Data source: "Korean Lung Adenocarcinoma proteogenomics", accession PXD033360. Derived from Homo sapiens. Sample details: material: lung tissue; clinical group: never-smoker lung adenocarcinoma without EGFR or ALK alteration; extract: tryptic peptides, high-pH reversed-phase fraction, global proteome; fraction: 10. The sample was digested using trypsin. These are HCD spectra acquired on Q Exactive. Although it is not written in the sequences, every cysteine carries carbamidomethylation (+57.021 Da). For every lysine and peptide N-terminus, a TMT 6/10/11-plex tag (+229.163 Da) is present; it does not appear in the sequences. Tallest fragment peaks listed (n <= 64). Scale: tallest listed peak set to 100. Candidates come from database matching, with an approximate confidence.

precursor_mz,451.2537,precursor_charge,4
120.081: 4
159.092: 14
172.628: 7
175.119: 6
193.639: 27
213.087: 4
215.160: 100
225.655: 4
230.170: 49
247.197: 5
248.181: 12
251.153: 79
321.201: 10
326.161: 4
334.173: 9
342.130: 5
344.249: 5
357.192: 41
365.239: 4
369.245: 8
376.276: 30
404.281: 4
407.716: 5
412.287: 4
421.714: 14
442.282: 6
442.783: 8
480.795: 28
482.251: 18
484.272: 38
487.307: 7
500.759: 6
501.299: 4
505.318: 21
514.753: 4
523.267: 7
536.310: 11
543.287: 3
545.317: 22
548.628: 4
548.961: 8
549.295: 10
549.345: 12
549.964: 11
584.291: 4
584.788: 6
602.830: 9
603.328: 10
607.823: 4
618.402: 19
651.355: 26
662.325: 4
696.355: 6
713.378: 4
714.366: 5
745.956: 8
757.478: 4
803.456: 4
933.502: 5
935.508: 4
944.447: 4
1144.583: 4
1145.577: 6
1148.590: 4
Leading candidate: RDPDEWRLEK, probability 99%
Modifications: only the fixed ones
Formula: C74[13C]8H130N20[15N]2O23
Calculated monoisotopic mass: 1800.9888 Da
Matched intensity: 58%
Bonds covered: 9 of 9
Taxon: Homo sapiens
Measured neutral mass: 1800.986 Da
Residues the ladder does not order: none
Fragment annotation: 376.276 -> y1 | 505.318 -> y2 | 618.402 -> y3 | 480.795 -> y5^2 | 545.317 -> y6^2 | 602.830 -> y7^2 | 651.355 -> y8^2 | 193.639 -> b1^2 | 501.299 -> b2 | 251.153 -> b2^2 | 713.378 -> b4 | 357.192 -> b4^2 | 421.714 -> b5^2 | 514.753 -> b6^2 | 487.307 -> y2-18 | 757.478 -> y4-17 | 536.310 -> y6-18^2 | 484.272 -> b2-17 | 696.355 -> b4-17 | 584.291 -> b7-17^2 | 213.087 -> internal DP | 342.130 -> internal PDE | 159.092 -> W immonium | 230.170 -> cleaved tag | 603.328 -> y7^2 13C